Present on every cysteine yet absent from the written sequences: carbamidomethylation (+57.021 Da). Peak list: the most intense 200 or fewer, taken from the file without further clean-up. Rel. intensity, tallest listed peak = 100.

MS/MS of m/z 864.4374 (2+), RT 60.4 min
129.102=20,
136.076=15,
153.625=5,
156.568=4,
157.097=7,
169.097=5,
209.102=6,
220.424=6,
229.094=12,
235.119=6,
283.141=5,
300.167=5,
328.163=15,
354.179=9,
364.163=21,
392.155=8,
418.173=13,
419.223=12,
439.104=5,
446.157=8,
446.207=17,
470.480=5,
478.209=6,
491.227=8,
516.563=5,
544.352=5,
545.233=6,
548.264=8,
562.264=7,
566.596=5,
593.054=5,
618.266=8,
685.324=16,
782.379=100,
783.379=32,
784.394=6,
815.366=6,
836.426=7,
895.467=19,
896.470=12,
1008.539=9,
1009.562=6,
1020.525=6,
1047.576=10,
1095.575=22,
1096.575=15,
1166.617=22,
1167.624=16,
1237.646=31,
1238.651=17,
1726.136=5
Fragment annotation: 129.102 a2, 136.076 Y immonium, 157.097 b2, 229.094 GGN internal, 235.119 PH internal, 300.167 a4, 328.163 b4, 364.163 PHE internal, 392.155 GGNY internal, 419.223 y4, 491.227 b5, 545.233 b6-NH3, 548.264 y5, 562.264 b6, 685.324 y6, 782.379 y7, 783.379 y7 isotope, 895.467 y8, 896.470 y8 isotope, 1008.539 y9, 1095.575 y10, 1096.575 y10 isotope, 1166.617 y11, 1167.624 y11 isotope, 1237.646 y12, 1238.651 y12 isotope
Ranking:
1. VGGNYAASLLPHENSAK	0.99
PTMs: none; Chemical formula: C75H118N22O25; Calculated mass: 1726.8638 Da; Precursor error: -2.1 ppm; Bonds covered: 11 of 16; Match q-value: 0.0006

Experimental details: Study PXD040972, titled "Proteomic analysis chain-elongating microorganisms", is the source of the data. The sample: organism: Clostridium kluyveri-dominated enrichment culture; material: cell pellet; medium: mineral medium. Digest: trypsin. MS2 spectra: HCD, acquired on Q Exactive.